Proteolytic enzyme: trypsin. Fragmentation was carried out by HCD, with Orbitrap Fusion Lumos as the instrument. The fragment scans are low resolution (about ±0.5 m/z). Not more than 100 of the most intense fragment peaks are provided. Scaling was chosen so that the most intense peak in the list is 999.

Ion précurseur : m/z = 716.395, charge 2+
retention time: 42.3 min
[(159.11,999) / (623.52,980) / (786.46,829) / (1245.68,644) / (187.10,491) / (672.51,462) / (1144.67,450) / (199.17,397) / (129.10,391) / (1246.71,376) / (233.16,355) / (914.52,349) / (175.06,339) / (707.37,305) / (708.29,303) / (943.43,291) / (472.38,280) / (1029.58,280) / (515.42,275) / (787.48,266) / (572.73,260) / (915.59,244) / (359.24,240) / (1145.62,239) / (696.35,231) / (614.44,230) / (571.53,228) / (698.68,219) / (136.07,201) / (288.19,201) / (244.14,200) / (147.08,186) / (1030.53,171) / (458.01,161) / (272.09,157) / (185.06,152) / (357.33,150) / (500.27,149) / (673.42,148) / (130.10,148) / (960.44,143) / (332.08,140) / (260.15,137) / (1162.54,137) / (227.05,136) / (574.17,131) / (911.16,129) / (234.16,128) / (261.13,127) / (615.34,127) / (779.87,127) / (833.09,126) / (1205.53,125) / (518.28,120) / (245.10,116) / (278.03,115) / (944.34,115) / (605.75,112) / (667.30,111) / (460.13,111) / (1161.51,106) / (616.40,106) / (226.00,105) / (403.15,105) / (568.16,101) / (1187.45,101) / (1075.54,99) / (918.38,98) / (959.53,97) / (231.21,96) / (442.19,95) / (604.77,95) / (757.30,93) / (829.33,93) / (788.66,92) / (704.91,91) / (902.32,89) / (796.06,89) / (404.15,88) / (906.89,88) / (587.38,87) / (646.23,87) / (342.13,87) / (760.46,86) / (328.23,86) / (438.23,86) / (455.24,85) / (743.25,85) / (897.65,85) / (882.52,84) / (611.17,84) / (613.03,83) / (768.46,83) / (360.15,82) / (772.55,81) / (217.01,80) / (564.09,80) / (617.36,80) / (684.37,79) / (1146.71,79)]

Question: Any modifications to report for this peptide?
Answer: No modifications to list.

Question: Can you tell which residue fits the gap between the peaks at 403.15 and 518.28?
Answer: The gap equals 115.13 and corresponds to aspartate (D), which has a residue mass of 115.03.

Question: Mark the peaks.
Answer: y1 +R = 175.06; y3 +AL = 359.24; y4 +L = 472.38; y5 +V = 571.53; y6 +T = 672.51; y7 +N = 786.46; y8 +K = 914.52; y8^2 = 458.01; y9 +D = 1029.58; y9^2 = 515.42; y10 +D = 1144.67; y11 +T = 1245.68; y11^2 = 623.52; b2 +SV = 187.10; b4 +TD = 403.15; b5 +D = 518.28; b6 +K = 646.23; b9 +NTV = 960.44; y7-H2O = 768.46; b5-H2O = 500.27; b9-NH3 = 943.43; a2 = 159.11; a3 = 260.15; b3 or y2 = 288.19; precursor-H2O^2 = 707.37; y3 M+1 = 360.15; y6 M+1 = 673.42; y7 M+1 = 787.48; y8 M+1 = 915.59; b9-NH3 M+1 = 944.34; y9 M+1 = 1030.53; y10 M+1 = 1145.62; y11 M+1 = 1246.71

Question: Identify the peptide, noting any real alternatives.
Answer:
1. SVTDDKNTVLALR [secure, 99%]

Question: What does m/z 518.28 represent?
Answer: Peak at m/z 518.28, assigned b5: the first 5 residues (SVTDD), charge 1+.